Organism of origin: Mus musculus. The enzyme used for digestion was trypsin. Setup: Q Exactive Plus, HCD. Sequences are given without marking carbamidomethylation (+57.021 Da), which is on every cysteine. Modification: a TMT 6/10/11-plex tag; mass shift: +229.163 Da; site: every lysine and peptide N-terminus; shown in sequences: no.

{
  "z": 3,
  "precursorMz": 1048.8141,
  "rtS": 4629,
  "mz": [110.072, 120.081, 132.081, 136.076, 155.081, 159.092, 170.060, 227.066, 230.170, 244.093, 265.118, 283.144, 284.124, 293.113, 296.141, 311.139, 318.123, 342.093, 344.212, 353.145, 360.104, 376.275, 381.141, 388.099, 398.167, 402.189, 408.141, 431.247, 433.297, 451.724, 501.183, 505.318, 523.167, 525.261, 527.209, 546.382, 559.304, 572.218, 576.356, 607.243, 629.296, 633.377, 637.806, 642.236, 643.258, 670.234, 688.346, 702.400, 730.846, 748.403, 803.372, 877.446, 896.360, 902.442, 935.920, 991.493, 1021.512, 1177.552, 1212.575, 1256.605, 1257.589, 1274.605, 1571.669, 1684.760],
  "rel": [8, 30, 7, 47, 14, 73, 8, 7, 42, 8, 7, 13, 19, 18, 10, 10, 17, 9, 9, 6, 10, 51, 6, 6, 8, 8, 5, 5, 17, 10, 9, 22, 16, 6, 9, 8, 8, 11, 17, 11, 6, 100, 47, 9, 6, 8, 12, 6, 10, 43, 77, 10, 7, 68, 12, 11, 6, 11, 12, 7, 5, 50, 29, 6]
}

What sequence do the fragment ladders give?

Neutral precursor mass: 3143.420 Da, from m/z 1048.8141 at charge 3+.

The y ions, taken from the C-terminus, build up from water plus a proton (19.018):
y1 376.275: +357.257 = K(+229.16)
y2 505.318: +129.043 = E
y3 576.356: +71.038 = A
y4 633.377: +57.021 = G
y5 748.403: +115.026 = perhaps D
y6 877.446: +129.043 = E
y7 991.493: +114.047 = N
y9 1177.552: +186.059 = perhaps A + D, or E + G (order unknown)
y10 1274.605: +97.053 = P
The last y ion falls 1869.82 short of MH+, which corresponds to a stretch of undetermined residues

Beginning at a proton (1.007), read the b ions from the N-terminus:
b1 344.212: +343.205 = N with the terminal +229.16
b2 431.247: +87.035 = S
b3 559.304: +128.057 = Q
b4 688.346: +129.042 = E
b5 803.372: +115.026 = D
b6 902.442: +99.070 = V
b8 1212.575: +310.133 = perhaps F + Y (order unknown)
b 1571.669: +359.094 = a stretch of undetermined residues
b 1684.760: +113.091 = L/I

Joining the ladders at b 1684.760 and y 1274.605: 186.07 = W

The steps fix NSQEDV<gap 310.133><gap 359.094>LWP<gap 186.059>NE<gap 115.026>GAEK, where a mass stands for residues that they leave open. Mass does not tell L from I, so L stands for either.

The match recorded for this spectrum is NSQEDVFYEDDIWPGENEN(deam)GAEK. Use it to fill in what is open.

310.133: FY, 310.132 by calculation
359.094: EDD, 359.096 by calculation
186.059: GE, 186.064 by calculation
115.026: N(deam), 115.027 by calculation
The whole peptide comes to 3143.425 Da, against 3143.420 measured.

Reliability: very strong, 99%
Annotated peaks:
ion	m/z
y1	376.275
y2	505.318
y3	576.356
y4	633.377
y5	748.403
y6	877.446
y7	991.493
y9	1177.552
y10	1274.605
y10^2+	637.806
y11^2+	730.846
b1	344.212
b2	431.247
b3	559.304
b4	688.346
b5	803.372
b6	902.442
b8	1212.575
b11	1571.669
b12	1684.760
y10-18	1256.605
y10-17	1257.589
y10-17^2+	629.296
int PG	155.081
int EN	244.093
int YE-28	265.118
int FY-28	283.144
int PGE	284.124
int YE	293.113
int FY	311.139
int EDD-18	342.093
int EDD	360.104
int PGEN	398.167
int YED	408.141
int YEDD	523.167
int PGENE	527.209
int PGENEN(deam)	642.236
F immonium	120.081
Y immonium	136.076
W immonium	159.092
cleaved tag	230.170